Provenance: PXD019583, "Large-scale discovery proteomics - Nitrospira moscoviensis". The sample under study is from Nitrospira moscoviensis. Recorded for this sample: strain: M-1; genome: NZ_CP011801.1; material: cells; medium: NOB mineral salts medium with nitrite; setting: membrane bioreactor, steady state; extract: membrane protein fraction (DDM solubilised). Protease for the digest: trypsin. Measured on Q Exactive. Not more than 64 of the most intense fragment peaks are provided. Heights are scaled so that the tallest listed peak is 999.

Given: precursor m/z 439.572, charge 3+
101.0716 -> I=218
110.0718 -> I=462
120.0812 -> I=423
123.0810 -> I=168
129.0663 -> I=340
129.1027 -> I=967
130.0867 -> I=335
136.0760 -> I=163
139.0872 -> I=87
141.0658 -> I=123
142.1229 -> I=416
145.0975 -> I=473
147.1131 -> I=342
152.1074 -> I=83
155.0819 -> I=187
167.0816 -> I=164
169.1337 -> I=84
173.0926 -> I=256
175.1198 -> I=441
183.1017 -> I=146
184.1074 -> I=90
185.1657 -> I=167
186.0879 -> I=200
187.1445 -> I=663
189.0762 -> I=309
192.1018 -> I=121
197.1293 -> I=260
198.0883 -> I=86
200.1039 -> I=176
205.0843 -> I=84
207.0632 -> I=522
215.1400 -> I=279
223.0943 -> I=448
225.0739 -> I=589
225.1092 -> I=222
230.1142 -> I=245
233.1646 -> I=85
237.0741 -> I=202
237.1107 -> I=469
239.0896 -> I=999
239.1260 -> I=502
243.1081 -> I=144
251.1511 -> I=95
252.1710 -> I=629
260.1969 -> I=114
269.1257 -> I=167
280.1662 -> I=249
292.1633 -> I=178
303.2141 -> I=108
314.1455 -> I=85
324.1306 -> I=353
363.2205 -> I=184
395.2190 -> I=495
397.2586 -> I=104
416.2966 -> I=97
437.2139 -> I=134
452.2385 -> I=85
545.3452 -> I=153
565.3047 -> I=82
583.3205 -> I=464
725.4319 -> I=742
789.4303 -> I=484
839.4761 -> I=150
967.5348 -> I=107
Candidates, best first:
* ITAGANPM(+15.99)EIKR (99%)
Mods: oxidation on M8
Explained intensity: 24%
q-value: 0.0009
Source protein: Chaperonin GroEL (groEL, A0A0K2G9S5)
Precursor neutral mass: 1315.694 Da
Order taken from the database: I1-T2, A3-A5, P7-M8
Fragment ions: y1 (175.1198), a2 (187.1445), b2-H2O (197.1293), b2 (215.1400), y2 (303.2141), y6-CH4SO++ (363.2205), y6++ (395.2190), y3 (416.2966), y7++ (452.2385), y4 (545.3452), y6-CH4SO (725.4319), y6 (789.4303), y7-CH4SO (839.4761), y9-CH4SO (967.5348)